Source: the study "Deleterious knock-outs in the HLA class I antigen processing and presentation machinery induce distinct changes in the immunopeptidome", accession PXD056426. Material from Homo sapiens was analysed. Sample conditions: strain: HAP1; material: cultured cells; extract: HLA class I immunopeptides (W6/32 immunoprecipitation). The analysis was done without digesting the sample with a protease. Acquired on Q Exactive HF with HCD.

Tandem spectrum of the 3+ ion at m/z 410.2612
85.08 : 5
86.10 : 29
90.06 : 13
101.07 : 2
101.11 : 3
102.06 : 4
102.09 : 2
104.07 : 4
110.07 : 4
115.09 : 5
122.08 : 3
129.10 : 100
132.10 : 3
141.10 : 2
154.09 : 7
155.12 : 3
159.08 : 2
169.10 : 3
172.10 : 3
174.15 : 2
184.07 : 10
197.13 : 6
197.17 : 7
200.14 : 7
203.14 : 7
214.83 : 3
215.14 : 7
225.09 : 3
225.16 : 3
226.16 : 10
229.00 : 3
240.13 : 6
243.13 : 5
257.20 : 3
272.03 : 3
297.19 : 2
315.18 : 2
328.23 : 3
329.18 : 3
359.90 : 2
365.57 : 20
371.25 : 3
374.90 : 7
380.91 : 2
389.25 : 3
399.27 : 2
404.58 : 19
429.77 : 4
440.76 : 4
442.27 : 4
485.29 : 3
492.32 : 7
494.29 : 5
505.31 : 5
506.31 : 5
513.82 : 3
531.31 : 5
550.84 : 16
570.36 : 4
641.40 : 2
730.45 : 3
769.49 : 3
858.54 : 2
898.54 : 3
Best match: KLEKAKAKELA - very strong
Formula: C55H101N15O16 | Calculated monoisotopic mass: 1227.7551 Da | Precursor mass error: +5.4 ppm | Stretches of unproven order: K8-E9
Matched peaks:
85.08 : 5 <unknown>
86.10 : 29 <imm. L/I>
90.06 : 13 <y1>
101.07 : 2 <unknown>
101.11 : 3 <a1>
102.06 : 4 <imm. E>
102.09 : 2 <unknown>
104.07 : 4 <unknown>
110.07 : 4 <unknown>
115.09 : 5 <unknown>
122.08 : 3 <unknown>
129.10 : 100 <unknown>
132.10 : 3 <unknown>
141.10 : 2 <unknown>
154.09 : 7 <unknown>
155.12 : 3 <unknown>
159.08 : 2 <unknown>
169.10 : 3 <unknown>
172.10 : 3 <unknown>
174.15 : 2 <unknown>
184.07 : 10 <unknown>
197.13 : 6 <unknown>
197.17 : 7 <unknown>
200.14 : 7 <unknown>
203.14 : 7 <y2>
214.83 : 3 <unknown>
215.14 : 7 <unknown>
225.09 : 3 <unknown>
225.16 : 3 <b2-NH3>
226.16 : 10 <unknown>
229.00 : 3 <unknown>
240.13 : 6 <unknown>
243.13 : 5 <unknown>
257.20 : 3 <unknown>
272.03 : 3 <unknown>
297.19 : 2 <unknown>
315.18 : 2 <unknown>
328.23 : 3 <internal KAK>
329.18 : 3 <internal EKA>
359.90 : 2 <unknown>
365.57 : 20 <unknown>
371.25 : 3 <unknown>
374.90 : 7 <unknown>
380.91 : 2 <unknown>
389.25 : 3 <unknown>
399.27 : 2 <internal KAKA>
404.58 : 19 <parent-NH3³⁺>
429.77 : 4 <y8²⁺>
440.76 : 4 <unknown>
442.27 : 4 <y4-H2O>
485.29 : 3 <y9-H2O²⁺>
492.32 : 7 <unknown>
494.29 : 5 <y9²⁺>
505.31 : 5 <b9-NH3²⁺>
506.31 : 5 <unknown>
513.82 : 3 <b9²⁺>
531.31 : 5 <y5>
550.84 : 16 <y10²⁺>
570.36 : 4 <b5>
641.40 : 2 <y6-H2O>
730.45 : 3 <y7>
769.49 : 3 <b7>
858.54 : 2 <y8>
898.54 : 3 <unknown>